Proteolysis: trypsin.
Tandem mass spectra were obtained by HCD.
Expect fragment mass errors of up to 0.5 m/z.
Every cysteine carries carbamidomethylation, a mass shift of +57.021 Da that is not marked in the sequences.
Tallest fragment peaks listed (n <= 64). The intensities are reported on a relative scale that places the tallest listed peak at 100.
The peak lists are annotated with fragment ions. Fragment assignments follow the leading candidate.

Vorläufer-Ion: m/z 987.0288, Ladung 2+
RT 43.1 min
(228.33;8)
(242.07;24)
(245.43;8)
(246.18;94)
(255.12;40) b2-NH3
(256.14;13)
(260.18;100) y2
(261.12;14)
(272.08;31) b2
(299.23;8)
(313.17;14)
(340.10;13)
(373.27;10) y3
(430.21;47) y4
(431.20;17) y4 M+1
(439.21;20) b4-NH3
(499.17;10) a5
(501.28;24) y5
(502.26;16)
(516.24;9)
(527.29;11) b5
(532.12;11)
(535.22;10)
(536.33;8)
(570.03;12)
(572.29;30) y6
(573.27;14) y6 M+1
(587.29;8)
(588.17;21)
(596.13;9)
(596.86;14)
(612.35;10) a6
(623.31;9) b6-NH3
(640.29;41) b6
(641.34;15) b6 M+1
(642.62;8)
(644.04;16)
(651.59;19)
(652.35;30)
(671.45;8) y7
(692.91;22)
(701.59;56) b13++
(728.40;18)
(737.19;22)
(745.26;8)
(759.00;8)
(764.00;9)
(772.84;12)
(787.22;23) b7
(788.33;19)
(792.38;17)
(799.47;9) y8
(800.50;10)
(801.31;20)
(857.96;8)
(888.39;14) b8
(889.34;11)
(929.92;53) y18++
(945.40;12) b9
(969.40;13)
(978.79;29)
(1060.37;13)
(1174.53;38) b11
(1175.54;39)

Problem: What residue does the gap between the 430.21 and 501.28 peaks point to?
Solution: Gap: 71.07 | Match: alanine (A) | Residue mass: 71.04

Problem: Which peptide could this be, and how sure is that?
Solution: DRPSAIFTGNDQVAAGIIK
Confidence in the match: high, 99%

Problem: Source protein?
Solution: NTD biosynthesis operon regulator NtdR (ntdR, O07567), residues 235 to 253.